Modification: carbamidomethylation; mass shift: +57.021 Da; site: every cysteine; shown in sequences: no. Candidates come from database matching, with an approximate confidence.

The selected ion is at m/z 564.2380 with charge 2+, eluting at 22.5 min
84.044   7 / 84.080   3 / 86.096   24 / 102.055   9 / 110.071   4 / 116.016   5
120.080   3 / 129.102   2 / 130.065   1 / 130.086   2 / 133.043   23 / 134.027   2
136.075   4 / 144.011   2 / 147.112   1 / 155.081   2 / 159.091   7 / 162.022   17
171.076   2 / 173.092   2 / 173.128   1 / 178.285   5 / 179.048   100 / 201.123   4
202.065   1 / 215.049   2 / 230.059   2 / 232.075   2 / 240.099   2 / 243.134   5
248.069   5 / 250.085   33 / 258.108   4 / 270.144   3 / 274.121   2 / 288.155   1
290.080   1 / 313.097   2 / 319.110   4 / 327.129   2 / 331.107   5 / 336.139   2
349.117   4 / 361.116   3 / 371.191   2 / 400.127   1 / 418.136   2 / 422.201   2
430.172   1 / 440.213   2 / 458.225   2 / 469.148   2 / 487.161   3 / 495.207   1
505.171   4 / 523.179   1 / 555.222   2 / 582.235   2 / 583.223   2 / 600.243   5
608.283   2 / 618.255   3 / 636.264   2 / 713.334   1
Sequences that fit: {"CSTSSLLEAC": "confident, 99%"}
Bonds covered: 6 of 9
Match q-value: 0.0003
Protein match: Serotransferrin (TF, P02787)
Protein positions: 684-693
Organism: Homo sapiens
Neutral mass: 1126.461 Da
Specificity: one end was not made by the enzyme
Order taken from the database: C1-S2, L7-E8
Annotated peaks: 84.044 immonium E-18; 86.096 immonium L/I; 102.055 immonium E; 133.043 a1; 173.128 internal SL-28; 179.048 y1; 201.123 internal SL; 230.059 b2-18; 232.075 y2-18; 243.134 internal LE; 248.069 b2; 250.085 y2; 270.144 internal SSL-18; 288.155 internal SSL; 331.107 b3-18; 349.117 b3; 361.116 y3-18; 418.136 b4-18; 505.171 b5-18; 523.179 b5; 618.255 b6-18; 636.264 b6

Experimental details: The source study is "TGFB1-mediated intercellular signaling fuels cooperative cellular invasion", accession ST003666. The sample was obtained from Homo sapiens. Enzyme used for proteolysis: trypsin. Spectra were recorded on Thermo Orbitrap Fusion Lumos Tribrid using HCD fragmentation.